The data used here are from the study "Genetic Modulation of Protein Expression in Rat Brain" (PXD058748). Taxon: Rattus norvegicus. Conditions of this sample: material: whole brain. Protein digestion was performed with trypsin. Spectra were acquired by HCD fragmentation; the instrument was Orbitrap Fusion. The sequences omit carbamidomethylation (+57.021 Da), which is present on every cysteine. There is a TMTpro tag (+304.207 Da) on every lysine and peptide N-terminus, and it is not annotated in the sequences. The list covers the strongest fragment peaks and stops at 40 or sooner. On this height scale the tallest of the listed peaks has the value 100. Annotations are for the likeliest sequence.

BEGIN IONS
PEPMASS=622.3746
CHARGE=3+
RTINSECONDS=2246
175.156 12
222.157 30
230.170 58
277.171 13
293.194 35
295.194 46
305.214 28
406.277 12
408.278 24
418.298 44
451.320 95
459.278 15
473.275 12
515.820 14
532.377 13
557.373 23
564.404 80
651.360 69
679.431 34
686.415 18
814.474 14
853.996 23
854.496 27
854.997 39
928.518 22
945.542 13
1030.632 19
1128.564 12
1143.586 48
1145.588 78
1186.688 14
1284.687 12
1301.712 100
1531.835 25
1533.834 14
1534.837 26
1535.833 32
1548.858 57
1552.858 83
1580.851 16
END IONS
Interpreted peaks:
1301.712 → b8
451.320 → y1
564.404 → y2
651.360 → b8(2+)
418.298 → b1
679.431 → y3
305.214 → cleaved tag
557.373 → b2-NH3
928.518 → b5-NH3
686.415 → b3-NH3
1186.688 → b7
814.474 → b4-NH3
945.542 → b5
473.275 → b5(2+)
1284.687 → b8-NH3
Best match: IREQNLQDIK (confidence 99%)
Monoisotopic mass: 1864.1027 Da
Precursor mass error: -0.4 ppm
Protein match: Alpha-adducin (Add1, Q63028)
Taxon: Rattus norvegicus
Observed mass: 1864.102 Da